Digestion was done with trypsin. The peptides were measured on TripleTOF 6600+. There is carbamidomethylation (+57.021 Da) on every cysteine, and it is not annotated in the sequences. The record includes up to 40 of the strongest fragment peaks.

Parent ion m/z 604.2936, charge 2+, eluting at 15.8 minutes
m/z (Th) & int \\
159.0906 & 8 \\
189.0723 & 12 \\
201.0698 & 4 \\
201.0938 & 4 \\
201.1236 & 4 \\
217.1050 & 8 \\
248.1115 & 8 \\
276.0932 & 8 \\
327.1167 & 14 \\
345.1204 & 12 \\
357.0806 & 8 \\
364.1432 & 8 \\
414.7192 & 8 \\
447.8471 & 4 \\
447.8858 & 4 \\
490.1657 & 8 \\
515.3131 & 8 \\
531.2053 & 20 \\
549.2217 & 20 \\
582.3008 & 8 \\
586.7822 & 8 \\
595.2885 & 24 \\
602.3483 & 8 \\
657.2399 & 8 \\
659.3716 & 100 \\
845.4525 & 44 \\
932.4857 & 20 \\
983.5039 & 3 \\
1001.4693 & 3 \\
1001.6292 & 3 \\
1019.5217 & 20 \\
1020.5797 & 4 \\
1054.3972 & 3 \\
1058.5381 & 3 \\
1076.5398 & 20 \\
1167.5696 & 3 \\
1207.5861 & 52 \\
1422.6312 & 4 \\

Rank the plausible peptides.
MGSSWGSSPALK
Confidence: 0.99
Could also be: nothing close

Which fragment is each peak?
515.3131 [y5]; 602.3483 [y6]; 659.3716 [y7]; 845.4525 [y8]; 932.4857 [y9]; 1019.5217 [y10]; 1076.5398 [y11]; 189.0723 [b2]; 549.2217 [b5]; 414.7192 [y8-NH3(2+)]; 1058.5381 [y11-H2O]; 345.1204 [b4-H2O]; 531.2053 [b5-H2O]; 595.2885 [precursor-H2O(2+)]; 1207.5861 [precursor]; 159.0906 [immonium W]

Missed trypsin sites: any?
Zero missed sites.

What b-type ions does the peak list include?
b2 and b5.

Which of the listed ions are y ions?
y5, y6, y7, y8, y9, y10 and y11.

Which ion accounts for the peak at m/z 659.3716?
You are looking at y7 at m/z 659.3716, which corresponds to the last 7 residues (GSSPALK), charge 1+.